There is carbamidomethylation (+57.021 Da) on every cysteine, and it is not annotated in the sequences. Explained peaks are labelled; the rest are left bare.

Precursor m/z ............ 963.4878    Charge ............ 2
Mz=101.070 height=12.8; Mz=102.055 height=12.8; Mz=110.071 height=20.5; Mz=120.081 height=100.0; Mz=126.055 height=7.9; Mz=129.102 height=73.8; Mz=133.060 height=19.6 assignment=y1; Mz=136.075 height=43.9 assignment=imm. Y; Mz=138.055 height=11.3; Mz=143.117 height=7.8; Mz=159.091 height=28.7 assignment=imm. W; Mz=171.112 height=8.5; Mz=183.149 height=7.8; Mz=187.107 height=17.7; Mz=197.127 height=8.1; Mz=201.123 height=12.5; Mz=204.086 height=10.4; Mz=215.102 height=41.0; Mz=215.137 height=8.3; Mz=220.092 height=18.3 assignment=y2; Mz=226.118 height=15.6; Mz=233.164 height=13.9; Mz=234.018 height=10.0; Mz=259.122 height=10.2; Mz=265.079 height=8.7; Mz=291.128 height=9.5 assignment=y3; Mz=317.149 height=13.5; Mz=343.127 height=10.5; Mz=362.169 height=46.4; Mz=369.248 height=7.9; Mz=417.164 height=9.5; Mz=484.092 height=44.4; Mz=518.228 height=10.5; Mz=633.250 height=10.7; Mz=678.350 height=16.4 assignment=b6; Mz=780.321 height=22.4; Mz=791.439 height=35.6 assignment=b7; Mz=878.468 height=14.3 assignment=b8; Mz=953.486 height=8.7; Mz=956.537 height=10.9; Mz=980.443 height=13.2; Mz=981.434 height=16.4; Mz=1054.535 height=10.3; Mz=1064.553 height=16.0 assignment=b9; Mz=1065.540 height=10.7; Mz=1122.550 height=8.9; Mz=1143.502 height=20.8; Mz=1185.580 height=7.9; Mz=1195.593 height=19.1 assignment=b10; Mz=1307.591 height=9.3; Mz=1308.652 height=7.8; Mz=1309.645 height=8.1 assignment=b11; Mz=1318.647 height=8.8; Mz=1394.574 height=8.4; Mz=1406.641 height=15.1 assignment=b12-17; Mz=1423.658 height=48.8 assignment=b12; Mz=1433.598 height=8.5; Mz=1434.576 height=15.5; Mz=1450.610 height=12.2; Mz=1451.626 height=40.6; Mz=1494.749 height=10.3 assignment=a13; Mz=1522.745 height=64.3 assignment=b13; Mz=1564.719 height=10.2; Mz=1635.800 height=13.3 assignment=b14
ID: TRVSAYISWMNNVIASN
Confidence in the match: 90%
Modified residues: none; Intensity explained: 32%; Protein match: Chymotrypsin-like elastase family member 1 (Cela1, Q91X79); Organism: Mus musculus; Neutral mass: 1924.961 Da; Stretches of unproven order: T1-Y6

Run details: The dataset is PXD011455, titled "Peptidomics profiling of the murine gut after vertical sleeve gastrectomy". The sample comes from Mus musculus. Sample conditions: extract: 80% acetonitrile supernatant, HLB solid phase extraction, reduced and alkylated peptides. The workflow contained no protease digestion step. The instrument in this experiment was Q Exactive.